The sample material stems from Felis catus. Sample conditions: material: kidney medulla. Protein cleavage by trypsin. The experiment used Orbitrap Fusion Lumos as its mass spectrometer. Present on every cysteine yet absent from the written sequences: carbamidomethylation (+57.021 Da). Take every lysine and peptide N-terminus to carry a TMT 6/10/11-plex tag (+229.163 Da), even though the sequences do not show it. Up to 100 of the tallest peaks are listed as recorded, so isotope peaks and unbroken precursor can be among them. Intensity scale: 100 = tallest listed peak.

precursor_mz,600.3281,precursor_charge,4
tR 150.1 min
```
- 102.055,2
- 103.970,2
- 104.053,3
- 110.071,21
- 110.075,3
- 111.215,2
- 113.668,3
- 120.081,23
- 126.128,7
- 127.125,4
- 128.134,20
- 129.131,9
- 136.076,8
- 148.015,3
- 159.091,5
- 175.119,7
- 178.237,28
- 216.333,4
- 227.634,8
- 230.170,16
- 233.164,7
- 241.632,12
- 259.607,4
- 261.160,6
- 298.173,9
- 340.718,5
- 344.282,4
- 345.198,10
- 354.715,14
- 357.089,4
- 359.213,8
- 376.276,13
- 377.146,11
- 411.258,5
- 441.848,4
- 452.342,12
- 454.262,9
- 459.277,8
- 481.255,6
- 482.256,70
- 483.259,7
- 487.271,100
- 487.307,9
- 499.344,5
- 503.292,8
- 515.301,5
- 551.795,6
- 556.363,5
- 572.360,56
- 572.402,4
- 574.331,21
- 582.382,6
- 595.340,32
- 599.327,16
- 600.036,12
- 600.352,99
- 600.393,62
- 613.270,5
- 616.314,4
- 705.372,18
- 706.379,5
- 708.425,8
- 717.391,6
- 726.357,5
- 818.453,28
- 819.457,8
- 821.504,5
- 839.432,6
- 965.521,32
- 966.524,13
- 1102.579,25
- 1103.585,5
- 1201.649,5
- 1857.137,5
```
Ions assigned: 175.119 y1+ +R, 503.292 y5+, 574.331 y6+ +A, 705.372 y7+ +M, 818.453 y8+ +L, 965.521 y9+ +F, 1102.579 y10+ +H, 551.795 y10++, 1201.649 y11+ +V, 345.198 b1+ +D, 482.256 b2+ +H, 241.632 b2++, 595.340 b3+ +I, 298.173 b3++, 708.425 b4+ +L, 354.715 b4++, 821.504 b5+ +L, 411.258 b5++, 717.391 b10++, 454.262 a2+, 233.164 int LF-CO, 261.160 int LF, 377.146 int FND, 104.053 immonium M, 110.071 immonium H, 120.081 immonium F, 230.170 cleaved tag, 126.128 tag reporter, 127.125 tag reporter, 128.134 tag reporter, 129.131 tag reporter, 483.259 b2+ M+1, 706.379 y7+ M+1, 819.457 y8+ M+1, 966.524 y9+ M+1, 1103.585 y10+ M+1
Interpretation: DHILLFNDVHFLMASLGAR
Reliability: 0.99
Calculated mass: 2397.2830 Da | Precursor mass error: +0.1 ppm | Taxon: Felis catus | Measured neutral mass: 2397.283 Da | Order not fixed by the main ion series: F6-D8, S15-A18